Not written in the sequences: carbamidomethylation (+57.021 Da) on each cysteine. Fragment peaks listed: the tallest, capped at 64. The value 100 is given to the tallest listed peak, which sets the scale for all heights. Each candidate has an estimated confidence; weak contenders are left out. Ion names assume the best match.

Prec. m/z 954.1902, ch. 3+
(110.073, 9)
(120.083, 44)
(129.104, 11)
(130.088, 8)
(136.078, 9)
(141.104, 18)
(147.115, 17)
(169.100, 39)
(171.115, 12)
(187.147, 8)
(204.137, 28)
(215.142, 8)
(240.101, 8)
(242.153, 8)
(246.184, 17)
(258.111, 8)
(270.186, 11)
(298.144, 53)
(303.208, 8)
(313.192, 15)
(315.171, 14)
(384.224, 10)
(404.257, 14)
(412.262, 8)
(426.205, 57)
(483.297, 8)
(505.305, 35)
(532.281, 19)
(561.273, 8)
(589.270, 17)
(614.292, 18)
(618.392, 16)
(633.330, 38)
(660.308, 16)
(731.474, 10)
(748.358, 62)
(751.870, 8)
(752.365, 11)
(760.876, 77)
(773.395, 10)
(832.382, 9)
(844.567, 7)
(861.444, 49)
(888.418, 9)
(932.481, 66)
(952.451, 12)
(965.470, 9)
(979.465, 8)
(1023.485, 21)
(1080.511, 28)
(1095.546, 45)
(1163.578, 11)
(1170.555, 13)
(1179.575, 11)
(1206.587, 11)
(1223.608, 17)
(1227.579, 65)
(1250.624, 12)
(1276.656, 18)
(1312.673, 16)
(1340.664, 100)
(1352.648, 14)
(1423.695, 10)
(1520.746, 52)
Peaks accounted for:
m/z 147.12: y1 +K
m/z 204.14: y2 +G
m/z 303.21: y3 +V
m/z 404.26: y4 +T
m/z 505.31: y5 +T
m/z 618.39: y6 +I
m/z 731.47: y7 +L
m/z 844.57: y8 +L
m/z 171.12: b2 +VA
m/z 270.19: b3 +V
m/z 412.26: b5 +AA
m/z 483.30: b6 +A
m/z 129.10: y1-H2O
m/z 130.09: y1-NH3
m/z 120.08: imm. F
Plausible peptides: {"VAVAAASLGNETFTAEQNNQLLITTVGK": "90%"}
Precursor error: +17.8 ppm
Explained intensity: 17%
Bonds covered: 12 of 27
Source protein: DNA-directed RNA polymerase subunit beta' (rpoC, P77839)
Residues: 537-564
Residues whose order the peaks leave open: V1-A2, S7-Q20
Probably co-isolated: TLEEGQAVTFEVEDGQR, charge 2, m/z 954.46; its peaks: b2 215.14, y8 979.47, y9 1080.51, y10 1179.58, y11 1250.62

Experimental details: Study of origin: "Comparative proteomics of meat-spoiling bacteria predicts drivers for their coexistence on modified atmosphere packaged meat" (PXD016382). Sample details: material: bacterial cells; medium: meat simulation medium; time: exponential growth phase. The enzyme used for digestion was trypsin. Instrument and fragmentation method: Q Exactive HF-X, HCD.